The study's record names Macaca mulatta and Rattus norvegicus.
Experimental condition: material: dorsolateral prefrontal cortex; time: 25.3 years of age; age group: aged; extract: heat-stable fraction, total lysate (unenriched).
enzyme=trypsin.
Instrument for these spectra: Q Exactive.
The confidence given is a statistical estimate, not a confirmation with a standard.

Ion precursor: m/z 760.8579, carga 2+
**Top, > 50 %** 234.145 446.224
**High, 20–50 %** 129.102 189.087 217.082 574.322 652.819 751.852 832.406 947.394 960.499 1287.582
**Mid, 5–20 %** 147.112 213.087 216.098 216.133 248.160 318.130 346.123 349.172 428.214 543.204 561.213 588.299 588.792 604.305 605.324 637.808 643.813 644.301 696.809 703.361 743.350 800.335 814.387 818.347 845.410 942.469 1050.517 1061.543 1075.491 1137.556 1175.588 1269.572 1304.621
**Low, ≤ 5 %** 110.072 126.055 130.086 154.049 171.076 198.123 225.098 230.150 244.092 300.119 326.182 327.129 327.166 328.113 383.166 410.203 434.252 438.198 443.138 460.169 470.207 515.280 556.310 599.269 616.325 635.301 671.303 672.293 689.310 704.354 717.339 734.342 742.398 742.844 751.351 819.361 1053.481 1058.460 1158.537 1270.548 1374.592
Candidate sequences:
1. SEENTKEEKPDSK	0.99
Modifications: none
Theoretical neutral mass: 1519.7002 Da
Precursor mass error: +0.7 ppm
Order not shown by the fragments: none
Labelled peaks:
y1-18 129.10
y1-17 130.09
y1 147.11
a2 189.09
int. PD 213.09
int. NT 216.10
y2-18 216.13
b2 217.08
int. TK 230.15
y2 234.15
int. EN 244.09
int. PDS 300.12
a3 318.13
b3-18 328.11
b3 346.12
y3 349.17
y4-18 428.21
b4-17 443.14
y4 446.22
b4 460.17
int. KEEK 515.28
b5-18 543.20
y5-18 556.31
b5 561.21
y5 574.32
y10(2+) 588.30
y11-18(2+) 643.81
y11(2+) 652.82
b6-18 671.30
b6-17 672.29
b6 689.31
y6 703.36
y12(2+) 717.34
precursor-18(2+) 751.85
b7-18 800.34
y7-18 814.39
b7 818.35
y7 832.41
b8 947.39
y8 960.50
b9-17 1058.46
y9 1061.54
b9 1075.49
y10 1175.59
b11-18 1269.57
b11-17 1270.55
b11 1287.58
y11 1304.62
b12 1374.59